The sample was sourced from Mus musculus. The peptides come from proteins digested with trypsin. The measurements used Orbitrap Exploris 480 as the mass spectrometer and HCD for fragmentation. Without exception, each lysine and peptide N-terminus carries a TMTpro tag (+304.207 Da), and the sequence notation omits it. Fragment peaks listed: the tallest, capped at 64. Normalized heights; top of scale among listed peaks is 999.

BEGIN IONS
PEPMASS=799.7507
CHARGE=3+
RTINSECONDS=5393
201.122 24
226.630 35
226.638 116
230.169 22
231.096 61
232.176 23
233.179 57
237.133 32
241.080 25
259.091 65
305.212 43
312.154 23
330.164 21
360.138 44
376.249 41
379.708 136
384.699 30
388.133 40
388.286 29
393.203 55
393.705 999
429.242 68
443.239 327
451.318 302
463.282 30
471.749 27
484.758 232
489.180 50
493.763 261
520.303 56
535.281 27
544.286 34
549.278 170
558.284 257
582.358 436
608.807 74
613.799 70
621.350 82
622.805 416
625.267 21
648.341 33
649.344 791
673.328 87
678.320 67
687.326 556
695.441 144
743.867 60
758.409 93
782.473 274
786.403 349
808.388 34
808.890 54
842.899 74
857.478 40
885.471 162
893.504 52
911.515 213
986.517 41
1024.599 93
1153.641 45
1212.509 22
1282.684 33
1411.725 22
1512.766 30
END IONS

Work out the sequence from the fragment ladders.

The precursor's neutral mass is 2396.230 Da, given m/z 799.7507 and charge 3+.

The y series goes from the C-terminus, and its starting value is water plus a proton (19.018):
y1 451.318: +432.300 = K(+304.21)
y2 582.358: +131.040 = M
y3 695.441: +113.083 = L/I
y4 782.473: +87.032 = S
y5 911.515: +129.042 = E
y6 1024.599: +113.084 = L/I
y7 1153.641: +129.042 = E
y8 1282.684: +129.043 = E
y9 1411.725: +129.041 = E
y10 1512.766: +101.041 = T
MH+ - last y ion: 884.47 = an unresolved gap

b ladder as read from the N-terminus, with a proton (1.007) as the base:
b1 376.249: +375.242 = A with the terminal +304.21
b2 463.282: +87.033 = S
b3 520.303: +57.021 = G
b4 649.344: +129.041 = E
b5 786.403: +137.059 = H
b6 885.471: +99.068 = V
b7 986.517: +101.046 = T

The matched peptide reads ASGEHVTEEEIESLMK and has a calculated mass of 2396.239 Da. These steps cannot tell L from I.

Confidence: high
Peak assignments:
  201.122 internal VT
  231.096 internal TE
  237.133 internal HV
  241.080 internal EE-H2O
  259.091 internal EE
  305.212 tag ion
  312.154 internal VTE-H2O
  330.164 internal VTE
  360.138 internal TEE
  376.249 b1
  384.699 b5-H2O 2+
  388.133 internal EEE
  393.705 b5 2+
  443.239 b6 2+
  451.318 y1
  463.282 b2
  484.758 b7-H2O 2+
  489.180 internal TEEE
  493.763 b7 2+
  520.303 b3
  549.278 b8-H2O 2+
  558.284 b8 2+
  582.358 y2
  613.799 b9-H2O 2+
  621.350 a4
  622.805 b9 2+
  649.344 b4
  678.320 b10-H2O 2+
  687.326 b10 2+
  695.441 y3
  743.867 b11 2+
  758.409 a5
  782.473 y4
  786.403 b5
  808.388 b12 2+
  808.890 b12 2+ isotope
  842.899 b13-H2O 2+
  857.478 a6
  885.471 b6
  893.504 y5-H2O
  911.515 y5
  986.517 b7
  1024.599 y6
  1153.641 y7
  1282.684 y8
  1411.725 y9
  1512.766 y10